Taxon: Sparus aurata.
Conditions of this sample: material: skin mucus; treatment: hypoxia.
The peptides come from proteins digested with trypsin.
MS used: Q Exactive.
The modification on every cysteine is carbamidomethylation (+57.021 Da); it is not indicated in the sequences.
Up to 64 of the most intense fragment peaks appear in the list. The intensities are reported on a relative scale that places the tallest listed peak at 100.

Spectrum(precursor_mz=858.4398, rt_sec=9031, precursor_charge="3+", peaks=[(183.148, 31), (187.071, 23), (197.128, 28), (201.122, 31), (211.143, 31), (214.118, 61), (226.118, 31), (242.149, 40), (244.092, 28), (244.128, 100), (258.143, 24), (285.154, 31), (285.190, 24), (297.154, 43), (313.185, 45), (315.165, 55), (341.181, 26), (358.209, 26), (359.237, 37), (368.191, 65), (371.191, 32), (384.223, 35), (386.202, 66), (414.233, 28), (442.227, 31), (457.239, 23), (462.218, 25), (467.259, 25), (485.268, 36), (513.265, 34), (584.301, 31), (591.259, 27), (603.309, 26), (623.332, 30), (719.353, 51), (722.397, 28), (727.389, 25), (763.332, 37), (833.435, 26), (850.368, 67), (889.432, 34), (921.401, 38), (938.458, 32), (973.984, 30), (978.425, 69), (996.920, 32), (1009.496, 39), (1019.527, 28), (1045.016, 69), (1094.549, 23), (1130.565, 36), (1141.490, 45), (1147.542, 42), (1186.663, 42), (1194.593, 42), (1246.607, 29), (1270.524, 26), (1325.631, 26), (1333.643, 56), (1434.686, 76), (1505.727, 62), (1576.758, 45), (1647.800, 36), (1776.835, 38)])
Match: TAAAAVAAAVEAAATSVEEAVKEGEEK, probability 0.99
Precursor mass error: +4.2 ppm | Bonds covered: 18 of 26 | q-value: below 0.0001 | Species: Sparus aurata | Observed mass: 2572.298 Da
Labelled peaks: int EG at 187.071; int AAA at 214.118; b3-H2O+ at 226.118; int AAV at 242.149; b3+ at 244.128; y2-H2O+ at 258.143; int AAAA at 285.154; b4-H2O+ at 297.154; int AAAV at 313.185; b4+ at 315.165; a5+ at 358.209; b5-H2O+ at 368.191; int AAVE at 371.191; b5+ at 386.202; int VKEG at 414.233; y4+ at 462.218; b6-H2O+ at 467.259; b6+ at 485.268; y5+ at 591.259; y6+ at 719.353; y18++ at 938.458; y19++ at 973.984; y20++ at 1009.496; y21++ at 1045.016; y22++ at 1094.549; y10+ at 1147.542; y11+ at 1246.607; y12+ at 1333.643; y13+ at 1434.686; y14+ at 1505.727; y15+ at 1576.758; y16+ at 1647.800; y17+ at 1776.835